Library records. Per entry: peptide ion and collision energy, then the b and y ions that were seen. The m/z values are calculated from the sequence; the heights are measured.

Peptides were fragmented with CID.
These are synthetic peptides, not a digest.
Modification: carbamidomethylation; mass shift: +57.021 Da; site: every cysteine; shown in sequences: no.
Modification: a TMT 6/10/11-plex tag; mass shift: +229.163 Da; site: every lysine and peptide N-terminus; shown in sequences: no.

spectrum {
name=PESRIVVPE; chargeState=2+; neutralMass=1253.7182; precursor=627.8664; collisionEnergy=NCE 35
Peak m/z	Relative intensity	Ion
245.113	420	y2
344.182	50	y3
350.203	140	b4++
406.745	100	b5++
456.266	819	b2
505.813	999	b7++
543.298	20	b3
554.340	300	b8++
556.334	10	y5
699.399	30	b4
712.435	10	y6
799.467	300	y7
812.483	20	b5
911.551	160	b6
928.510	20	y8
1010.620	599	b7
}

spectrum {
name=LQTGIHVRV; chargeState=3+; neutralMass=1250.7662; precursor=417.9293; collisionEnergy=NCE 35
Peak m/z	Relative intensity	Ion
255.661	559	y4++
274.187	110	y2
312.203	70	y5++
340.714	110	y6++
343.254	90	b1
373.256	500	y3
391.238	80	y7++
440.266	190	b6++
455.267	10	y8++
471.313	190	b2
489.800	40	b7++
510.315	999	y4
567.851	50	b8++
572.361	70	b3
623.399	110	y5
629.382	659	b4
680.420	100	y6
742.466	330	b5
781.468	30	y7
}

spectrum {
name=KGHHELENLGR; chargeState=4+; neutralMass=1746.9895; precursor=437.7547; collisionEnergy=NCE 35
Peak m/z	Relative intensity	Ion
175.119	40	y1
230.137	30	y4++
232.140	50	y2
294.659	10	y5++
306.861	210	b4+++
322.728	30	b2++
323.170	10	y8+++
345.224	70	y3
349.875	999	b5+++
351.201	50	y6++
368.856	10	y9+++
387.570	410	b6+++
391.258	619	b3++
415.722	190	y7++
430.584	240	b7+++
459.267	420	y4
468.598	80	b8+++
484.251	240	y8++
506.293	50	b9+++
524.309	120	b5++
525.300	130	b10+++
552.781	10	y9++
580.851	20	b6++
581.292	20	y10++
587.428	20	b1
588.310	190	y5
645.372	20	b7++
701.394	240	y6
702.393	120	b8++
830.437	30	y7
}

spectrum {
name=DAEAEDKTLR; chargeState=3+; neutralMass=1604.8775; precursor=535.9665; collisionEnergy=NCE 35
Peak m/z	Relative intensity	Ion
175.119	100	y1
288.203	20	y2
345.197	110	b1
373.758	999	y4++
389.251	30	y3
416.234	50	b2
431.271	20	y5++
495.793	20	y6++
531.311	60	y7++
545.277	210	b3
595.833	20	y8++
609.324	170	b7++
616.314	80	b4
631.351	170	y9++
659.848	210	b8++
716.390	270	b9++
745.357	120	b5
746.509	60	y4
860.383	300	b6
861.536	130	y5
}

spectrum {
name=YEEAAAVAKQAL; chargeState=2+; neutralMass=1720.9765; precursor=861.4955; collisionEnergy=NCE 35
Peak m/z	Relative intensity	Ion
393.234	80	b1
429.784	20	y6++
522.276	180	b2
600.861	10	y10++
651.319	220	b3
688.456	150	y4
696.400	440	b9++
722.356	200	b4
759.493	250	y5
760.430	999	b10++
793.393	250	b5
795.948	110	b11++
864.430	80	b6
929.598	140	y7
963.498	160	b7
1000.635	110	y8
1034.536	60	b8
1071.672	110	y9
1200.715	70	y10
1329.758	40	y11
}

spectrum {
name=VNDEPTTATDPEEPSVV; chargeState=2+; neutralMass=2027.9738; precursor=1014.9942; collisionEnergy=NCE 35
Peak m/z	Relative intensity	Ion
401.239	360	y4
530.282	50	y5
558.308	30	b3
687.351	140	b4
756.377	759	y7
784.404	10	b5
871.404	210	y8
885.452	220	b6
972.452	160	y9
986.499	130	b7
1043.489	70	y10
1057.536	230	b8
1144.537	110	y11
1158.584	330	b9
1273.611	999	b10
1342.637	50	y13
1499.706	80	b12
1628.749	559	b13
}

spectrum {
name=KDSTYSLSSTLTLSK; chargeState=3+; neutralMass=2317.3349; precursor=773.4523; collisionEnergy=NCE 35
Peak m/z	Relative intensity	Ion
351.731	177	b2++
376.276	270	y1
395.765	21	y5++
445.771	62	b4++
463.308	759	y2
527.303	104	b5++
570.819	239	b6++
576.392	500	y3
587.428	21	b1
627.361	250	b7++
633.379	21	y10++
670.877	520	b8++
677.440	999	y4
702.455	62	b2
714.911	323	y11++
764.917	42	b10++
789.487	42	b3
790.524	333	y5
808.951	21	y13++
821.459	770	b11++
871.982	884	b12++
890.535	42	b4
891.571	198	y6
928.524	385	b13++
972.041	510	b14++
978.603	187	y7
1053.598	31	b5
1065.635	177	y8
1140.630	21	b6
1178.719	31	y9
1253.714	42	b7
1265.751	21	y10
1340.746	31	b8
1427.778	10	b9
1428.815	21	y11
1529.862	10	y12
1616.894	31	y13
}

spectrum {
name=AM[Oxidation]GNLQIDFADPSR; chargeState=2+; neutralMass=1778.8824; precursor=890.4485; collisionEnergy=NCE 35
Peak m/z	Relative intensity	Ion
359.204	943	y3
692.336	611	y6
740.348	55	y13++
807.363	55	y7
860.450	55	b6
1088.561	444	b8
1421.693	999	b11
}

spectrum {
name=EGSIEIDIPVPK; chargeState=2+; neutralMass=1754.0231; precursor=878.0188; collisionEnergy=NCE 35
Peak m/z	Relative intensity	Ion
359.213	30	b1
376.276	80	y1
416.234	10	b2
473.328	999	y2
503.266	60	b3
570.347	10	y8++
572.397	20	y3
616.350	60	b4
669.450	529	y4
670.405	70	y10++
745.393	230	b5
782.534	490	y5
858.477	170	b6
897.561	80	y6
973.504	989	b7
1010.645	90	y7
1086.588	639	b8
1139.687	80	y8
1183.641	60	b9
1252.771	40	y9
1282.709	490	b10
1339.803	10	y10
1379.762	10	b11
1396.825	30	y11
}

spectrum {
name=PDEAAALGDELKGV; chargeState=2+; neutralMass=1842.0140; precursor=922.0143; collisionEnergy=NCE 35
Peak m/z	Relative intensity	Ion
442.250	639	b2
473.774	35	y7++
530.316	12	y8++
532.366	128	y3
565.835	46	y9++
571.292	221	b3
601.353	93	y10++
642.330	221	b4
645.450	163	y4
713.367	395	b5
758.906	81	y13++
774.492	453	y5
784.404	418	b6
834.964	523	b12++
863.475	999	b13++
889.519	674	y6
897.488	337	b7
946.541	360	y7
954.509	58	b8
1059.625	256	y8
1069.536	349	b9
1130.662	174	y9
1198.579	174	b10
1201.699	128	y10
1272.736	163	y11
1311.663	93	b11
1401.779	209	y12
1516.806	23	y13
1668.921	58	b12
}